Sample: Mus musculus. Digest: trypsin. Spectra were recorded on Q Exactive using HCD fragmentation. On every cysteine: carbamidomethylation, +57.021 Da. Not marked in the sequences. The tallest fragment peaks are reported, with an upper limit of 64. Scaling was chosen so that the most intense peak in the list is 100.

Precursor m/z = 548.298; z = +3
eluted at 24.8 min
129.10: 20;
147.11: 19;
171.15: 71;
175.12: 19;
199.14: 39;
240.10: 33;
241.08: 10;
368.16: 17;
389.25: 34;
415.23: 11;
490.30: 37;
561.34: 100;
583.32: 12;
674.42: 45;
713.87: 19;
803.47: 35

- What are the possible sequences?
    VVQQQQEEIATK[+114.0429]K, 99%

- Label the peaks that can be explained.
  y4 561.34, a2 171.15, y5 674.42, b2 199.14, y3 490.30, y6 803.47, y2 389.25, y1-H2O 129.10, y1 147.11, y11-H2O(2+) 713.87, b5 583.32, int. ATK[+114.0429] 415.23